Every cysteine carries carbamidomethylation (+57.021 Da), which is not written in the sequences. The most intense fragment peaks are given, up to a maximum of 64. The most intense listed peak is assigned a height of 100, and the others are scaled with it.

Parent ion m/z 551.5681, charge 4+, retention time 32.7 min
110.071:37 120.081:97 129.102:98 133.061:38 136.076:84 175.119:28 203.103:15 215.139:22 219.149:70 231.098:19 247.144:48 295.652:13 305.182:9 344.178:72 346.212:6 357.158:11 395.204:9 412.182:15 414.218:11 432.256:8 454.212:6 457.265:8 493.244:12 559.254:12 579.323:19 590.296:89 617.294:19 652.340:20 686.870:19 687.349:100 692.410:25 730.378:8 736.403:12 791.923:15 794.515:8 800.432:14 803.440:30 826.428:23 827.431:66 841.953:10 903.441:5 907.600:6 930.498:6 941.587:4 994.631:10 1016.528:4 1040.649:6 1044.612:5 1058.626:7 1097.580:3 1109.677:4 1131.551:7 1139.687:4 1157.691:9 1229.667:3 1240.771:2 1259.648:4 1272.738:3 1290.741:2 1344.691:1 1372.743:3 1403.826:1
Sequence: FVVKKPELVISYLPPGMASK, probability 0.99
PTMs: none; Formula: C105H171N23O26S; Monoisotopic mass: 2202.2486 Da; Share of listed intensity explained: 56%; Backbone bonds with an ion: 10 of 19; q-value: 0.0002; Protein: General transcription factor II-I (GTF2I, P78347); Location: 641-660; Residues whose order the peaks leave open: F1-V2, K4-L8, I10-S11, G16-M17, A18-K20
Peak assignments: 687.349 [y7] | 129.102 [y1-H2O] | 120.081 [immonium F] | 590.296 [y6] | 136.076 [immonium Y] | 344.178 [y7^2] | 219.149 [a2] | 247.144 [b2] | 800.432 [y8] | 295.652 [y6^2] | 493.244 [y5] | 357.158 [int. PGMA] | 305.182 [y3] | 346.212 [b3] | 454.212 [int. PPGMA] | 1040.649 [b9] | 941.587 [b8] | 1240.771 [b11] | 1403.826 [b12]

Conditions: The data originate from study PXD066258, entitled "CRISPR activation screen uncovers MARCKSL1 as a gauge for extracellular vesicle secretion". In terms of species, the sample is from Homo sapiens. The peptides come from proteins digested with trypsin. Fragmentation by HCD.